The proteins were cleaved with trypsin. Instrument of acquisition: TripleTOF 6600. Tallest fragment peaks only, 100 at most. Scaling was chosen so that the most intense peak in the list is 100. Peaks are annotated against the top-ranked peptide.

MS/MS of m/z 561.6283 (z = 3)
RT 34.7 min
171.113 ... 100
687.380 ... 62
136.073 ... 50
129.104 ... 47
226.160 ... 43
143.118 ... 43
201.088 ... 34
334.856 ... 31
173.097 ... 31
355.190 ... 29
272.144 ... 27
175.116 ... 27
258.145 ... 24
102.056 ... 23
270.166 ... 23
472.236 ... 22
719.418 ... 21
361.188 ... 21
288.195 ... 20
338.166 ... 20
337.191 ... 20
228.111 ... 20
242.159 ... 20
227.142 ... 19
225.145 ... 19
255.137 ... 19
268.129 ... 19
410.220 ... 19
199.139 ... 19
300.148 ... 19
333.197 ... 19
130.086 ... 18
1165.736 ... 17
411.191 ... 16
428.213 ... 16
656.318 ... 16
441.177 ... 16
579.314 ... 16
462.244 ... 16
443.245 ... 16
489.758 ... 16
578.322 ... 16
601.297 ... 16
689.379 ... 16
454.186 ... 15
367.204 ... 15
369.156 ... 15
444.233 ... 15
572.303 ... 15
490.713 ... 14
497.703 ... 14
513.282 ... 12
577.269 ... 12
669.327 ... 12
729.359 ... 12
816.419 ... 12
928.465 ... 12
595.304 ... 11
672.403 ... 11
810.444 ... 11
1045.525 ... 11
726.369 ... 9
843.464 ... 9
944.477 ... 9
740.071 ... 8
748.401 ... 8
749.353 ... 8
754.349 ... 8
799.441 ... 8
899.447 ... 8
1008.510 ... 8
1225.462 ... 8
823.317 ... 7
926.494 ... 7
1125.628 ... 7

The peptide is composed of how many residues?
Residue count: 15.

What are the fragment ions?
y2 +WK at 333.197, y5 +PKE at 687.380, y6 +E at 816.419, y7 +Q at 944.477, y8 +T at 1045.525, b2 +VA at 171.113, y1-NH3 at 130.086, a2 at 143.118, imm E at 102.056

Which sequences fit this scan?
VAVAEAPTQEPKEWK - 99%

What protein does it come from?
5-deoxy-glucuronate isomerase (Cgl0161, Q8NTZ0), residues 101 to 115.

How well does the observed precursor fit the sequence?
The mass error is -2.7 ppm, as the calculated m/z is 561.6298.

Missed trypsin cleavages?
Yes, 1; the enzyme did not cut after K12.

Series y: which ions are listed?
y2, y5, y6, y7 and y8.